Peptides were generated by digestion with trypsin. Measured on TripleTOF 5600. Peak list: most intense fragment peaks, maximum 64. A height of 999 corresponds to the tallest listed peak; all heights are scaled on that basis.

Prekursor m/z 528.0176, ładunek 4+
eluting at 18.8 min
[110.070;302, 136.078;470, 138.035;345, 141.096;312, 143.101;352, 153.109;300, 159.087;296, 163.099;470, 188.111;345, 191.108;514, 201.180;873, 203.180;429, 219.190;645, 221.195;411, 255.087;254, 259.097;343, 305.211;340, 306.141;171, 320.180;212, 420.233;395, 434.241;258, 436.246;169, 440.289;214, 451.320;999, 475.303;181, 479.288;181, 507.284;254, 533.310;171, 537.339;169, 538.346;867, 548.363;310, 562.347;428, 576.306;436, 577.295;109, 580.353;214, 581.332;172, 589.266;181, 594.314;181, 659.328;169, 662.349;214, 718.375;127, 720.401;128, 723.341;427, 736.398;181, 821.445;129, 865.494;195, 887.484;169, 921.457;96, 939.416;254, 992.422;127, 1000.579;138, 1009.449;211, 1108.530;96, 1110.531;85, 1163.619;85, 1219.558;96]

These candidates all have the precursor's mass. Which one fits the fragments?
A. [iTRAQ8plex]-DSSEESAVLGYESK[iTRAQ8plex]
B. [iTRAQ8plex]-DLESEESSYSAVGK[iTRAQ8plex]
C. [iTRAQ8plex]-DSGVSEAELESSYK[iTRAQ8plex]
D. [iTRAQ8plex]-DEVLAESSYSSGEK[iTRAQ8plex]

Candidate A, [iTRAQ8plex]-DSSEESAVLGYESK[iTRAQ8plex].

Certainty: 99%
Peak annotations: 136.078 is Y immonium; 305.211 is whole tag; 420.233 is b1; 451.320 is y1; 538.346 is y2; 594.314 is b3; 723.341 is b4; 887.484 is y5; 939.416 is b6; 1000.579 is y6